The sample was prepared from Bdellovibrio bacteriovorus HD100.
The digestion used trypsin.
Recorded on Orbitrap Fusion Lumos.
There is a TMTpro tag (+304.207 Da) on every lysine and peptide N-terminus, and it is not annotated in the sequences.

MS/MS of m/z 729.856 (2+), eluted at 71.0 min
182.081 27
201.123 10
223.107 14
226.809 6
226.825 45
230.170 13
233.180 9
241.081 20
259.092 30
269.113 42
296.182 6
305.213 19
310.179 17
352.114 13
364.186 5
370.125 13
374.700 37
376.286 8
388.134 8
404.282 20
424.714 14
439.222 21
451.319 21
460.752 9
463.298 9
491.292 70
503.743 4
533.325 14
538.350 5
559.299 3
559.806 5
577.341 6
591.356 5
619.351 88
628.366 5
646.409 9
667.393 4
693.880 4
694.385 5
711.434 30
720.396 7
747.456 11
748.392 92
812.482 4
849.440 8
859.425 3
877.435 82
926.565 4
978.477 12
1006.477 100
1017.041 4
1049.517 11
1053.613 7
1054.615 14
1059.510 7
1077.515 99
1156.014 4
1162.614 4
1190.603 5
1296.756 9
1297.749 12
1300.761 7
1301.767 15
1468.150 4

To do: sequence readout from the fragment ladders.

Given a precursor m/z of 729.856 and a charge of 2+, the neutral mass equals 1457.697 Da.

b ladder from the N-terminus, baseline proton = 1.007:
b1 491.292: +490.285 = W with the terminal +304.21
b2 619.351: +128.059 = Q
b3 748.392: +129.041 = E
b4 877.435: +129.043 = E
b5 1006.477: +129.042 = E
b6 1077.515: +71.038 = A
b7 1190.603: +113.088 = L/I
Remaining mass between the last b ion and MH+ - H2O: 250.09 = a gap (could be C + F, or S + Y, in either order)

Combined: WQEEEAL[250.09 Da]. These steps give only the mass of each gap. L = Leu or Ile.

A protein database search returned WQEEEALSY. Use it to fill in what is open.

250.09 Da is SY, whose residues add up to 250.095.
Its calculated mass is 1457.700 Da, and the precursor gives 1457.697.

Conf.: 0.99
Ion assignments: b5 = 1006.477, b6 = 1077.515, b3 = 748.392, b2 = 619.351, b4 = 877.435, b1 = 491.292, y2 = 269.113, EE internal = 259.092, y1 = 182.081, EE-H2O internal = 241.081, tag ion = 305.213, EEE-H2O internal = 370.125, a5 = 978.477, a6 = 1049.517, LS internal = 201.123, a1 = 463.298, a4 = 849.440, EEE internal = 388.134, b6-H2O = 1059.510, a3 = 720.396, y3-H2O = 364.186, b7 = 1190.603, a2 = 591.356, b4-H2O = 859.425